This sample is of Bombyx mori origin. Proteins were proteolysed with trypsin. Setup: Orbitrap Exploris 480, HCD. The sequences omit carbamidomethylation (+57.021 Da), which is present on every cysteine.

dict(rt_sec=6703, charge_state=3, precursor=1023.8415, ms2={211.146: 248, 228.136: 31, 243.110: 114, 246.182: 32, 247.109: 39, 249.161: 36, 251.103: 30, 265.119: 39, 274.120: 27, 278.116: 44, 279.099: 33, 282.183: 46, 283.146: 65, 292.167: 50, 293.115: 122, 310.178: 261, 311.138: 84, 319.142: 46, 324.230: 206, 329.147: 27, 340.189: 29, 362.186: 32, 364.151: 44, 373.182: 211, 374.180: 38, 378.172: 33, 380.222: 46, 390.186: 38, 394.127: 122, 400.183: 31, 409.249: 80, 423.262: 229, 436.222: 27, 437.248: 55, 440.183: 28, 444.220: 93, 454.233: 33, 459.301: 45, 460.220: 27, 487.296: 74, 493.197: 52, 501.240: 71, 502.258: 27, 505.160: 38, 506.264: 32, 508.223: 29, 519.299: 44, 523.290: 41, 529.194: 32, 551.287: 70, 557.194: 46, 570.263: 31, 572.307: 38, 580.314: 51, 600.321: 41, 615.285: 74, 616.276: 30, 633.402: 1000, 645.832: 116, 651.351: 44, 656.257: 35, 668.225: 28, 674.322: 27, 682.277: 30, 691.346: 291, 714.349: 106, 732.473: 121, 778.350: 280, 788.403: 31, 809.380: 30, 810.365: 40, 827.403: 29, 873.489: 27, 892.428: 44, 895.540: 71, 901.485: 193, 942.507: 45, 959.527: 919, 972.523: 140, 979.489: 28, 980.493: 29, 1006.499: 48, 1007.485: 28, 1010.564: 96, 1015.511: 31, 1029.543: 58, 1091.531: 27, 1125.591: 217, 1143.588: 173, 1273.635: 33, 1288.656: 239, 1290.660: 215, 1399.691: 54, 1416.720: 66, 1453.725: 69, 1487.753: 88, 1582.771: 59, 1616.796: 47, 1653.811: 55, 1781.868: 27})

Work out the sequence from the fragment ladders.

The precursor ion at m/z 1023.8415 carries charge 3+, so its neutral mass is 3068.503 Da.

We read the y series from the C-terminus, starting from water plus a proton (19.018):
y2 310.178: +291.160 = maybe K + Y; order not shown
y3 423.262: +113.084 = L/I
y5 633.402: +210.140 = maybe L/I + P; order not shown
y6 732.473: +99.071 = V
y7 895.540: +163.067 = Y
y8 1010.564: +115.024 = D
y9 1125.591: +115.027 = D
y10 1288.656: +163.065 = Y
y11 1416.720: +128.064 = Q
y12 1487.753: +71.033 = A
y13 1616.796: +129.043 = E
Difference between MH+ and the last y ion: 1452.71 = an unassigned stretch

b fragments, read from the N-terminus, starting with one proton (1.007):
b2 292.167: +291.160 = maybe K + Y; order not shown
b4 519.299: +227.132 = maybe A + R, or L/I + N, or Q + V; order not shown
b6 691.346: +172.047 = maybe D + G; order not shown
b7 788.403: +97.057 = P
b8 901.485: +113.082 = L/I
b9 972.523: +71.038 = A
b10 1029.543: +57.020 = G
b11 1143.588: +114.045 = N
b12 1290.660: +147.072 = F
b13 1453.725: +163.065 = Y
b14 1582.771: +129.046 = E
b15 1653.811: +71.040 = A
b16 1781.868: +128.057 = Q

The steps fix {291.160}{227.132}{172.047}PLAGNFYEAQYDDYV{210.140}L{291.160}, where a mass stands for residues that they leave open. Mass does not tell L from I, so L stands for either.

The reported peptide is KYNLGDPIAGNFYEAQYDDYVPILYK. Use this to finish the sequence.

291.160: KY, 291.158 by calculation
227.132: NL, 227.127 by calculation
172.047: GD, 172.048 by calculation
210.140: PI, 210.137 by calculation
291.160: YK, 291.158 by calculation
Peptide mass: 3068.481 Da (calculated).

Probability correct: 99%
Annotated peaks:
ion	m/z
int(PI)	211.146
int(NL)	228.136
int(AGN)	243.110
int(YD-CO)	251.103
int(YE-CO)	265.119
int(YN)	278.116
int(YD)	279.099
int(PIA)	282.183
b2	292.167
int(YE)	293.115
y2	310.178
int(EAQ-H2O)	311.138
int(GNF)	319.142
int(PIL)	324.230
int(EAQ)	329.147
int(YEA)	364.151
int(YDD)	394.127
int(NLGD)	400.183
y3	423.262
int(FYE)	440.183
int(PILY)	487.296
int(DDYV)	493.197
b4	519.299
int(YDDY)	557.194
int(PIAGNF)	600.321
y5	633.402
b12++	645.832
b6-NH3	674.322
b6	691.346
y6	732.473
b7	788.403
b15++	827.403
a8	873.489
y7	895.540
b8	901.485
b9	972.523
y8	1010.564
b10	1029.543
y9	1125.591
b11	1143.588
b12-NH3	1273.635
y10	1288.656
b12	1290.660
y11-NH3	1399.691
y11	1416.720
b13	1453.725
y12	1487.753
b14	1582.771
y13	1616.796
b15	1653.811
b16	1781.868